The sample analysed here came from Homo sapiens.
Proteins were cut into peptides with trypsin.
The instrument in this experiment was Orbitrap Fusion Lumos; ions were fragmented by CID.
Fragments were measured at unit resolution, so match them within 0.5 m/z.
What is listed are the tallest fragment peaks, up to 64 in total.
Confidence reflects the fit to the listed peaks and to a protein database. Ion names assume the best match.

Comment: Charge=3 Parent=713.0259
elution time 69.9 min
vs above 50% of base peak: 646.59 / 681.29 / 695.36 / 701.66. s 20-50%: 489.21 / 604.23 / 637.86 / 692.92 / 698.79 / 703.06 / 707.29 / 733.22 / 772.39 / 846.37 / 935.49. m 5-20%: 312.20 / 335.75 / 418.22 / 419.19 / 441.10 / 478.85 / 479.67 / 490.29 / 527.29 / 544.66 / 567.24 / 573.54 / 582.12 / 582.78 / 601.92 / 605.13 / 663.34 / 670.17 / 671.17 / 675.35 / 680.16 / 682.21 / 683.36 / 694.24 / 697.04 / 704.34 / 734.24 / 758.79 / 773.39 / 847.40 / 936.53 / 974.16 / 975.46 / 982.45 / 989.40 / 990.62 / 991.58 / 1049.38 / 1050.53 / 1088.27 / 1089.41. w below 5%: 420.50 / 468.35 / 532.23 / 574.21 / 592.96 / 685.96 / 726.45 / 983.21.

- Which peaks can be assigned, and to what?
  312.20: y2 +HR, 441.10: y3 +E, 604.23: y4 +Y, 733.22: y5 +E, 846.37: y6 +I, 544.66: y8^2 +NQ, 601.92: y9^2 +N, 418.22: b1 +(tmtpro)-L, 489.21: b2 +A, 772.39: b5 +PDA, 935.49: b6 +Y, 1049.38: b7 +N, 582.78: b8^2 +N, 646.59: b9^2 +Q, 703.06: b10^2 +I, 982.45: b14^2, 683.36: b4-18 or y10^2, 707.29: precursor-18^3, 490.29: b2 iso1, 605.13: y4 iso1, 734.24: y5 iso1, 773.39: b5 iso1, 847.40: y6 iso1, 936.53: b6 iso1, 1050.53: b7 iso1

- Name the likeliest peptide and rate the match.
  (tmtpro)-LAPDAYNNQIEYEHR, 99%

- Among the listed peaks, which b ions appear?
  b1, b2, b5, b6, b7, b8, b9, b10 and b14.

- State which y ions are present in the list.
  y2, y3, y4, y5, y6, y8 and y9.

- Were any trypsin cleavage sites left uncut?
  None present.

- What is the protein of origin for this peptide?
  Methylcytosine dioxygenase TET2 (TET2, Q6N021), residues 1340 to 1354.